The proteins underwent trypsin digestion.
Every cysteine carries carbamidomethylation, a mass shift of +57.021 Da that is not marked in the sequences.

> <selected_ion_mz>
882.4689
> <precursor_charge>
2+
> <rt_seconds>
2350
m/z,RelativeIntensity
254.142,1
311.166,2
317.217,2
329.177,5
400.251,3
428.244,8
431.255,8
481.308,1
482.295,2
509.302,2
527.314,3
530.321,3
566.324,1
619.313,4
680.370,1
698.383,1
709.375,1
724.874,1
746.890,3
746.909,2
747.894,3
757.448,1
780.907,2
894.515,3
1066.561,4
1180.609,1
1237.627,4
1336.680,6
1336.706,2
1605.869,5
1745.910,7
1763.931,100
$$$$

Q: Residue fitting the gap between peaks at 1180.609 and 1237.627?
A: The gap equals 57.018 and corresponds to glycine (G), which has a residue mass of 57.021.

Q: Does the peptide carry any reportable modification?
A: No reportable modification.

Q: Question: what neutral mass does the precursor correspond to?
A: Mass (neutral) 1762.923 Da, computed as (m/z − 1.00728) × 2.

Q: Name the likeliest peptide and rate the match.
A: ASIGVVGNGDHNLVNIGK (confident, 99%)

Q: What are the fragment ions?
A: b4-H2O 311.166; y3 317.217; b4 329.177; a5 400.251; b5 428.244; y4 431.255; b6-H2O 509.302; b6 527.314; y5 530.321; b7-H2O 566.324; y12(2+) 619.313; b8-H2O 680.370; b8 698.383; y14-H2O(2+) 709.375; y15(2+) 746.890; y7 757.448; b16(2+) 780.907; y8 894.515; y10 1066.561; y11 1180.609; y12 1237.627; y13 1336.706; y16 1605.869; prec 1763.931

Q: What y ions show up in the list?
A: y3, y4, y5, y7, y8, y10, y11, y12, y13, y15 and y16.